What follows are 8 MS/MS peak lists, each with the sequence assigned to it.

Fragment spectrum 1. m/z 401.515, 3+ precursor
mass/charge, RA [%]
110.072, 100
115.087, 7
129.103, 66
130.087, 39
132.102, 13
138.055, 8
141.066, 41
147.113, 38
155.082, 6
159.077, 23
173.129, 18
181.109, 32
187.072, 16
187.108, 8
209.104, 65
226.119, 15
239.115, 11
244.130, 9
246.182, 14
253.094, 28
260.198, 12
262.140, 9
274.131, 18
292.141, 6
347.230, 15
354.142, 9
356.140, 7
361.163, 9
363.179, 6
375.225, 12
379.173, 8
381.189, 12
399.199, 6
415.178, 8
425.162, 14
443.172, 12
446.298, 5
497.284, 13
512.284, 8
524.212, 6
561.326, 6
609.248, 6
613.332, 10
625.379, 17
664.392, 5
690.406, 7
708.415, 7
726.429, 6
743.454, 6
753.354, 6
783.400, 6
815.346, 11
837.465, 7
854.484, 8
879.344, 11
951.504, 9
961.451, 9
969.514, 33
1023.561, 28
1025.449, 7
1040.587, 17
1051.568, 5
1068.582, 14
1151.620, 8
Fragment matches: y1 +L at 132.102 | y2 +K at 260.198 | y3 +D at 375.225 | y4 +H at 512.284 | y5 +T at 613.332 | b2 +HA at 209.104 | b3 +M(+15.99) at 356.140 | b4 +S at 443.172 | y7-CH4SO at 783.400 | b3-CH4SO at 292.141 | b4-CH4SO at 379.173 | b4-H2O at 425.162 | b8-CH4SO at 879.344 | a2 at 181.109 | a4 at 415.178 | int THD at 354.142 | int HDK at 381.189 | Imm-H at 110.072
Top candidate: HAM(+15.99)SM(+15.99)THDKL
Probability correct: 99%
Modified residues: oxidation on M3 and oxidation on M5; Theoretical neutral mass: 1201.5220 Da; Species: Caenorhabditis elegans

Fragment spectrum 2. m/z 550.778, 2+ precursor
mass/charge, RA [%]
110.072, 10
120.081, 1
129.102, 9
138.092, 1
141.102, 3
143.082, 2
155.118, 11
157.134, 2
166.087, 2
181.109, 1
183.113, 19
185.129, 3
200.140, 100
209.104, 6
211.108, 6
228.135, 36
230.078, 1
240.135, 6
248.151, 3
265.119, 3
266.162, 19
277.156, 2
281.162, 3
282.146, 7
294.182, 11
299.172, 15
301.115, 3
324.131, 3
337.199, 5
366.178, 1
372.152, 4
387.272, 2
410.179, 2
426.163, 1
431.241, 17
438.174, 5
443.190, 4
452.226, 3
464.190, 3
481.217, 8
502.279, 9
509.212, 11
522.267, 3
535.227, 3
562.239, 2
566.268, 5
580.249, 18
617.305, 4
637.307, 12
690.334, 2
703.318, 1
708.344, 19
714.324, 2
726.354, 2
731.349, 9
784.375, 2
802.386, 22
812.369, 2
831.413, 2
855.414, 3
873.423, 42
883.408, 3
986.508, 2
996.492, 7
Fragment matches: y1 +F at 166.087 | y2 +K at 294.182 | y3 +H at 431.241 | y4 +A at 502.279 | y5 +D at 617.305 | y6 +N at 731.349 | y6^2 at 366.178 | y7 +A at 802.386 | y8 +A at 873.423 | y9 +L at 986.508 | b2 +NL at 228.135 | b3 +A at 299.172 | y2-NH3 at 277.156 | y6-NH3 at 714.324 | y7-H2O at 784.375 | y8-H2O at 855.414 | b2-NH3 at 211.108 | b3-H2O at 281.162 | b3-NH3 at 282.146 | a2 at 200.140 | int AA at 143.082 | int LA-CO at 157.134 | int AH-CO at 181.109 | int LA at 185.129 | int AH at 209.104 | int ND at 230.078 | int HK at 266.162 | int AND at 301.115 | int DAH at 324.131 | int AHK at 337.199 | int AAND at 372.152 | int NDAH at 438.174 | int DAHK at 452.226 | Imm-H at 110.072 | Imm-F at 120.081
Top candidate: NLAANDAHKF
Probability correct: 99%
Modified residues: none; Theoretical neutral mass: 1099.5411 Da; Species: Caenorhabditis elegans

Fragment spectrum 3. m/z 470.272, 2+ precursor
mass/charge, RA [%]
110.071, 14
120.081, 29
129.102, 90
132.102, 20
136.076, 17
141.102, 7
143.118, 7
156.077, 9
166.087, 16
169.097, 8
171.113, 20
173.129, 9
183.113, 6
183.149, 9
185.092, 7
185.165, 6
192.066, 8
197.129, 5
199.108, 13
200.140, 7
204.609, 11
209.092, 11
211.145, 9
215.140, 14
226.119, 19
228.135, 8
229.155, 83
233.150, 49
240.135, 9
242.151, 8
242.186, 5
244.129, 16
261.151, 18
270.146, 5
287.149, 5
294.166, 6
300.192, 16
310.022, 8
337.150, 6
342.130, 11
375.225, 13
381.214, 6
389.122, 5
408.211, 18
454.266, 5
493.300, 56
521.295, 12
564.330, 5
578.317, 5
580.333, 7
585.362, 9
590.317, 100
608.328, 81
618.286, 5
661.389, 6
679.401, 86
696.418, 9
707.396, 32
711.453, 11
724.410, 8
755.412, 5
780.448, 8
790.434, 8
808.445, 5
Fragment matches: y1 +L at 132.102 | y2 +T at 233.150 | b2 +RH at 294.166 | b3 +N at 408.211 | b4 +I at 521.295 | b4^2 at 261.151 | b5 +S at 608.328 | b6 +V at 707.396 | b7 +T at 808.445 | y2-H2O at 215.140 | b5-H2O at 590.317 | b7-H2O at 790.434 | a4 at 493.300 | a5 at 580.333 | a6 at 679.401 | a7 at 780.448 | int ISV at 300.192 | Imm-H at 110.071
Top candidate: RHNISVTL
Probability correct: 99%
Modified residues: none; Theoretical neutral mass: 938.5298 Da; Species: Caenorhabditis elegans

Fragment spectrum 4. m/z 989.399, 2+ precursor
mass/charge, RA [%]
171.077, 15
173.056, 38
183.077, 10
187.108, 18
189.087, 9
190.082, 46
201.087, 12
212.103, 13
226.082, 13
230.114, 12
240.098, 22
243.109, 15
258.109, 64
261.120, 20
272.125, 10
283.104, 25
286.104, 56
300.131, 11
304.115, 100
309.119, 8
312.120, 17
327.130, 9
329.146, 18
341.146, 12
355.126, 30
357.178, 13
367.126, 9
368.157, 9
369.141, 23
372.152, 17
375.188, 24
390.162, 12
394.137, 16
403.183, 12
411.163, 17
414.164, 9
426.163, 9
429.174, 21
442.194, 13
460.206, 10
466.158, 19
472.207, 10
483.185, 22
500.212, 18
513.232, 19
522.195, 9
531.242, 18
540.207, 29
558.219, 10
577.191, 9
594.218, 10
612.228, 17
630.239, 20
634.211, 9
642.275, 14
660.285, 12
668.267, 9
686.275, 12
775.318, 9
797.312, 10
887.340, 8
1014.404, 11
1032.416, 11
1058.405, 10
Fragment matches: y2 +GN at 190.082 | y3 +A at 261.120 | y4 +E at 390.162 | b2 +TS at 189.087 | b3 +D at 304.115 | b4 +V at 403.183 | b5 +G at 460.206 | b6 +A at 531.242 | b7 +E at 660.285 | b8 +D at 775.318 | b10 +QE at 1032.416 | y2-NH3 at 173.056 | y3-H2O at 243.109 | y4-H2O at 372.152 | y5-H2O at 500.212 | y10-NH3 at 1058.405 | b2-H2O at 171.077 | b3-H2O at 286.104 | b5-H2O at 442.194 | b6-H2O at 513.232 | b7-H2O at 642.275 | b10-H2O at 1014.404 | a4 at 375.188 | int AE-H2O at 183.077 | int AE at 201.087 | int QE-CO at 230.114 | int QE-H2O at 240.098 | int QE at 258.109 | int DVG at 272.125 | int GNQ at 300.131 | int QEA at 329.146 | int VGAE at 357.178 | int QEGN at 429.174
Top candidate: TSDVGAEDQEQEGNQEAGN
Probability correct: 99%
Modified residues: none; Theoretical neutral mass: 1976.7832 Da; Species: Caenorhabditis elegans

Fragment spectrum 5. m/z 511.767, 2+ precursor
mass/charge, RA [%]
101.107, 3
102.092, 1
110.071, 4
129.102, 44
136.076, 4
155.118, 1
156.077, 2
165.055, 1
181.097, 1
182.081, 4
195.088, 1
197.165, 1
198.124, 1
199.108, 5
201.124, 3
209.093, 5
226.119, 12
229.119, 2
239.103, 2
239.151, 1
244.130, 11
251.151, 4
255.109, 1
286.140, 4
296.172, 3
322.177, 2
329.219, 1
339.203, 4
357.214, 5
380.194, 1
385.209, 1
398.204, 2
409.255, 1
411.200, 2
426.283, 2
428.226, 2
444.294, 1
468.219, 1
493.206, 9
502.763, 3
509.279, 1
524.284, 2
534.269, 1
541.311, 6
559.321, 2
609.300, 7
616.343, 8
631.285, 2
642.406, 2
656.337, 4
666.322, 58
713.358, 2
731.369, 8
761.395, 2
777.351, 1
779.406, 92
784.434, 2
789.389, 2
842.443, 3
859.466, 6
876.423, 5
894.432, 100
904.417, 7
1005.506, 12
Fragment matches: y1 +Y at 182.081 | y2 +G at 239.103 | y5 +VRD at 609.300 | y6 +G at 666.322 | y7 +L at 779.406 | y8 +D at 894.432 | b2 +KD at 244.130 | b3 +L at 357.214 | b7 at 784.434 | y4-NH3 at 493.206 | y7-H2O at 761.395 | y8-H2O at 876.423 | b2-H2O at 226.119 | b3-H2O at 339.203 | b4-NH3^2 at 199.108 | a1 at 101.107 | a3 at 329.219 | prec-H2O^2 at 502.763 | int DL-CO at 201.124 | int DL at 229.119 | int DLG at 286.140 | int DLGV at 385.209 | int LGVR at 426.283 | int GVRD at 428.226 | Imm-Y at 136.076
Top candidate: KDLGVRDGY
Probability correct: 99%
Modified residues: none; Theoretical neutral mass: 1021.5193 Da; Species: Caenorhabditis elegans

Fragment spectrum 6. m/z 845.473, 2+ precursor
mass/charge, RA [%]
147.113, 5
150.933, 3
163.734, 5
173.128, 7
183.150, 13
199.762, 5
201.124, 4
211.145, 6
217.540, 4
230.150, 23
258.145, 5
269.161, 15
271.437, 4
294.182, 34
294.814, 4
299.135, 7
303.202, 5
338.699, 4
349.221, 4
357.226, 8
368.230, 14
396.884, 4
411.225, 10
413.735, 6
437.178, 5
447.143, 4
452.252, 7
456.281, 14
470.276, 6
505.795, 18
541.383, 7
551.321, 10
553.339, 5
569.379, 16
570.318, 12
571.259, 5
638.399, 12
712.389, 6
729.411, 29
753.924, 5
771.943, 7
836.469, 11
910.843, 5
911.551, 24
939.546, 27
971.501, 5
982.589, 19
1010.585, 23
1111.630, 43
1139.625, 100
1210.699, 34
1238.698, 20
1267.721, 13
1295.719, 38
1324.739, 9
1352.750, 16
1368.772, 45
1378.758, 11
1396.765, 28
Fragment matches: y2 +KF at 294.182 | y4 +GT at 452.252 | y5 +V at 551.321 | b2 +SL at 201.124 | b3 +R at 357.226 | b5 +VI at 569.379 | b6 +C(+57.02) at 729.411 | b7^2 +P at 413.735 | b8 +I at 939.546 | b8^2 at 470.276 | b9 +A at 1010.585 | b9^2 at 505.795 | b10 +E at 1139.625 | b10^2 at 570.318 | b11 +V at 1238.698 | b12 +G at 1295.719 | b13 +T at 1396.765 | b6-NH3 at 712.389 | b13-H2O at 1378.758 | b14-H2O^2 at 753.924 | a2 at 173.128 | a5 at 541.383 | a8 at 911.551 | a9 at 982.589 | a10 at 1111.630 | a11 at 1210.699 | a12 at 1267.721 | a13 at 1368.772 | prec-H2O^2 at 836.469 | int PI-CO at 183.150 | int PI at 211.145 | int TK at 230.150 | int VGT at 258.145 | int PIAE at 411.225
Top candidate: SLRVIC(+57.02)PIAEVGTKF
Probability correct: 99%
Modified residues: carbamidomethylation on C6; Theoretical neutral mass: 1688.9284 Da; Species: Caenorhabditis elegans

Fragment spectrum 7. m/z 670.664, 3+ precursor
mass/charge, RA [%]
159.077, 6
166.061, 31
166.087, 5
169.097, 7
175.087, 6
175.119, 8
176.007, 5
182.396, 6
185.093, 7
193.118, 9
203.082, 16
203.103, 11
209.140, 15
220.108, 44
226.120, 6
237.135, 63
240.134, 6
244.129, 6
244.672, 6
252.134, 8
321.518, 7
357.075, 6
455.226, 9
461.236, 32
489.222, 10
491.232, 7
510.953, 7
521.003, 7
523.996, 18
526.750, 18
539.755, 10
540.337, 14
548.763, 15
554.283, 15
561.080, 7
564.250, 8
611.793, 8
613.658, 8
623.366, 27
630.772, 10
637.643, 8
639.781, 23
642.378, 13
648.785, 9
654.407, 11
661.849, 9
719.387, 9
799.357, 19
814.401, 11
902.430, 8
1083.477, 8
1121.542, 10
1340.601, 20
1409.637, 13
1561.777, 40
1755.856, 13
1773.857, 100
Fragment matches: y1 +F at 166.087 | y9^2 at 554.283 | y10^2 +D at 611.793 | y13 +KNP at 1561.777 | y16^3 +HPD at 637.643 | b2 +VH at 237.135 | b15 at 1773.857 | b15-H2O at 1755.856 | a2 at 209.140 | int PDKN at 455.226
Top candidate: VHPDKNPDDRERADKAF
Probability correct: 90%
Modified residues: none; Theoretical neutral mass: 2008.9715 Da; Species: Caenorhabditis elegans

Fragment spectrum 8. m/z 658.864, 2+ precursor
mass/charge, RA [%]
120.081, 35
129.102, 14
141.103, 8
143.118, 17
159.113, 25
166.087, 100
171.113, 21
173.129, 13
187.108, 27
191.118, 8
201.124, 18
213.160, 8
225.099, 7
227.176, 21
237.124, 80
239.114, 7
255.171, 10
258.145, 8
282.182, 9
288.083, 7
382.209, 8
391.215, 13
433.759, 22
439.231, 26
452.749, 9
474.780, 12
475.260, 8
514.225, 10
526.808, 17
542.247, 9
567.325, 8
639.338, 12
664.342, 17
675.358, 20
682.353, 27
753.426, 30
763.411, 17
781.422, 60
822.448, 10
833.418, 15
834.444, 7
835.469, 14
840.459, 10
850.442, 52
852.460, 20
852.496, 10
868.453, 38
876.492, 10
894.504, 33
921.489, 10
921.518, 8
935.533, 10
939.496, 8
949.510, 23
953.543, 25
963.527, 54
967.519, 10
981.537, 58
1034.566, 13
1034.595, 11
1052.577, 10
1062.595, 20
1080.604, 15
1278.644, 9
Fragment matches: y1 +F at 166.087 | y2 +A at 237.124 | b2 +IS at 201.124 | b4 +HT at 439.231 | b5 +K at 567.325 | b6 +D at 682.353 | b7 +V at 781.422 | b7^2 at 391.215 | b8 +L at 894.504 | b9 +S at 981.537 | b10 +V at 1080.604 | b6-H2O at 664.342 | b7-H2O at 763.411 | b7-H2O^2 at 382.209 | b8-H2O at 876.492 | b9-H2O at 963.527 | b10-H2O at 1062.595 | a2 at 173.129 | a7 at 753.426 | a9 at 953.543 | int VA-CO at 143.118 | int SV-CO at 159.113 | int VA at 171.113 | int SV at 187.108 | int VL at 213.160 | int SH at 225.099 | int HT at 239.114 | int SVA at 258.145 | Imm-F at 120.081
Top candidate: ISHTKDVLSVAF
Probability correct: 99%
Modified residues: none; Theoretical neutral mass: 1315.7136 Da; Species: Caenorhabditis elegans

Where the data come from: Source species: Caenorhabditis elegans. Peptides were produced with chymotrypsin as the protease.